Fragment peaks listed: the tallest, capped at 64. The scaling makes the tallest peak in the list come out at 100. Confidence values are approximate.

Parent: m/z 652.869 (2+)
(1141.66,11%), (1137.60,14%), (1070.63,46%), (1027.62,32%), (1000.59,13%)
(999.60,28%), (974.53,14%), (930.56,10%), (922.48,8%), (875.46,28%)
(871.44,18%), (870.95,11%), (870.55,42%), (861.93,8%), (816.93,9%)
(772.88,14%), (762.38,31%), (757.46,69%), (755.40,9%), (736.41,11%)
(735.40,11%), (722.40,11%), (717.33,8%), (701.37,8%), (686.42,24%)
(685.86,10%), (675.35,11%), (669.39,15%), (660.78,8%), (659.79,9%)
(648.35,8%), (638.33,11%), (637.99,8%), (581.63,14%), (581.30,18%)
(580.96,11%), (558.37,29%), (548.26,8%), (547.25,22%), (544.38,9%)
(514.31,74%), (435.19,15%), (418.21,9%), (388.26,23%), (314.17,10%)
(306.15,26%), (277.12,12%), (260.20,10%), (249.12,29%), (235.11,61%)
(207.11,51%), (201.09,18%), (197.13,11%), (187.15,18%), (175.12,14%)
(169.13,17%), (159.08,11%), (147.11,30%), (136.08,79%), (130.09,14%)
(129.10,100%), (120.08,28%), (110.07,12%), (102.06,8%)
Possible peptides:
  YAAELAQGIGAIK, probability 0.99
Modifications: none | Chemical formula: C59H97N15O18 | Calculated monoisotopic mass: 1303.7136 Da | Matched intensity: 52% | Cleavages seen: 10 of 12 | Source protein: Glutamate-ammonia ligase (DEACI_1898, A0A8S0WND1) | Protein positions: 595-607 | Taxon: Acididesulfobacillus acetoxydans | Residues whose order the peaks leave open: G8-I9, G10-A11
Ion assignments: Imm-E (102.06) | y1-H2O+ (129.10) | y1-NH3+ (130.09) | Imm-Y (136.08) | y1+ (147.11) | internal AE (201.09) | a2+ (207.11) | b2+ (235.11) | y2+ (260.20) | b3+ (306.15) | internal AEL (314.17) | y4+ (388.26) | b4+ (435.19) | y6+ (558.37) | y7-NH3+ (669.39) | y7+ (686.42) | y8+ (757.46) | y9+ (870.55) | y10+ (999.60) | y11+ (1070.63) | y12+ (1141.66)
Probable second peptide in the scan: TGSIKPHTKFSGEVYVLSKEEGGR (4+), giving b2+ (159.08) | y1+ (175.12) | y4+ (418.21) | y5+ (547.25) | y6+ (675.35) | y7+ (762.38) | y8+ (875.46) | y9+ (974.53) | y10+ (1137.60)

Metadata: Organism: Acididesulfobacillus acetoxydans. The sample: strain: DSM 29876; material: cells; medium: anoxic basal medium with glycerol and yeast extract; time: mid-exponential phase; treatment: sulfate as electron acceptor (20 mM sulfate). Enzyme: trypsin. These are HCD spectra acquired on Orbitrap Exploris 480.